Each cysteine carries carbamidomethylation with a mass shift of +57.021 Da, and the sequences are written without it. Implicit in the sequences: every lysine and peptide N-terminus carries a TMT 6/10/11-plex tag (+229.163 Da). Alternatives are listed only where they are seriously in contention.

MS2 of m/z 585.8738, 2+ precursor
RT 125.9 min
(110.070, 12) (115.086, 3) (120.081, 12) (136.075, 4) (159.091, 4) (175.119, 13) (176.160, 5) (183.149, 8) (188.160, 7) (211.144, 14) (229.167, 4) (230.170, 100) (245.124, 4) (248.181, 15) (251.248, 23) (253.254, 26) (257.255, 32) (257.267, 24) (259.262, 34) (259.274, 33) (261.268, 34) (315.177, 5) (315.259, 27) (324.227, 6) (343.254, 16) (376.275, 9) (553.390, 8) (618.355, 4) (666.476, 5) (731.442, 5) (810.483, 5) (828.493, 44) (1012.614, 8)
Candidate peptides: {"IPLLTAASR": "high"}
Monoisotopic mass: 1169.7335 Da | Mass error: -0.4 ppm | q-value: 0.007 | Protein match: Solute carrier family 9 (Sodium/hydrogen exchanger), member 3 (MGAL_10B061269, A0A8B6H6R6) | Location: 186-194 | Residues the ladder does not order: T5-S8
Ions assigned: y1 at 175.119, whole tag at 230.170, y2-NH3 at 245.124, y3-H2O at 315.177, a1 at 315.259, internal-PLL at 324.227, b1 at 343.254, b3 at 553.390, y6 at 618.355, b4 at 666.476, y7 at 731.442, y8-H2O at 810.483, y8 at 828.493

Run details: This one is from Mytilus galloprovincialis. Protein extraction, acetone precipitation, TCEP reduction, iodoacetamide alkylation, trypsin digestion, TMT10plex labelling, multiplexing and pre-fractionation into 8 fractions; LC-ESI-MS/MS on an LTQ Orbitrap Elite. Conditions of this sample: material: oocytes; multiplexed conditions: seawater control, DMSO 1.5 M, ethylene glycol 1.5 M, each cryoprotectant with flash freezing or monitored slow freezing; fraction: 8. enzyme=trypsin. The instrument in this experiment was LTQ Orbitrap Elite.